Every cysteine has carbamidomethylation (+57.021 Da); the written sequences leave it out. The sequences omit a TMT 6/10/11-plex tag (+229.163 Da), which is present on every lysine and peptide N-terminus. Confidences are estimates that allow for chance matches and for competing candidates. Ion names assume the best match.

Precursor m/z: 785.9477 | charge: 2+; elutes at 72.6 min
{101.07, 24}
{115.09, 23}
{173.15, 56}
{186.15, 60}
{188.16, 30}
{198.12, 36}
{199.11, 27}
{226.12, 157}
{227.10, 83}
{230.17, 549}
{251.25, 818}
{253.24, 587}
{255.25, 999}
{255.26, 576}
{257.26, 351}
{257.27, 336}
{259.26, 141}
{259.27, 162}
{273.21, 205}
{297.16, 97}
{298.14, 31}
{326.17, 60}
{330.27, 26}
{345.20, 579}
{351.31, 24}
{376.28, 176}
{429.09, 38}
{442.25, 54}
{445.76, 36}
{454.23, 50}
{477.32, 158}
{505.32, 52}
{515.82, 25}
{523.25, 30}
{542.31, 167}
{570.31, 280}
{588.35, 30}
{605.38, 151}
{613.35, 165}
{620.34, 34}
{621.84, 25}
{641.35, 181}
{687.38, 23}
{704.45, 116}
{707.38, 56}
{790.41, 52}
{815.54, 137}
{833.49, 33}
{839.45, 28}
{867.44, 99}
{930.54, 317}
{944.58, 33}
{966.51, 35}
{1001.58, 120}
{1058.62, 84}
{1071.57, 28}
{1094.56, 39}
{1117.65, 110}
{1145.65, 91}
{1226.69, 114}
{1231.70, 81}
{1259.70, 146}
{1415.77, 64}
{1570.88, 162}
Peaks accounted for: {"y1+": 376.28, "y2+": 477.32, "y3+": 605.38, "y4+": 704.45, "y5+": 833.49, "y6+": 930.54, "y7+": 1001.58, "y9+": 1226.69, "b1+": 345.20, "b2+": 442.25, "b3+": 570.31, "b4+": 641.35, "b6+": 867.44, "b7+": 966.51, "b8+": 1094.56, "y3-NH3+": 588.35, "a3+": 542.31, "a4+": 613.35, "a6+": 839.45, "precursor+": 1570.88, "internal PQA": 297.16, "internal APE": 298.14, "internal PEV": 326.17, "internal PEVQ": 454.23, "internal PQAPE": 523.25, "imm. Q": 101.07, "whole tag": 230.17}
First choice: DPQAPEVQTK
Chance of being right: 99%
Formula: C63[13C]8H117N15[15N]2O22
Monoisotopic mass: 1569.8768 Da
Error: +2.6 ppm
Matched intensity: 40%
Cleavages seen: 9 of 9
Peptide ends: one end was not made by the enzyme

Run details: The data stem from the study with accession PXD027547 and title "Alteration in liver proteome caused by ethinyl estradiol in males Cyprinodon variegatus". This one is from Cyprinodon variegatus. Sample details: run type: fraction series; material: liver; sex: male; TMT mix: 5 ethinyl estradiol 100 ng/L pools and 5 solvent control (DMSO) pools; time: 7 days exposure. The digestion used trypsin. Acquisition was done on LTQ Orbitrap Elite.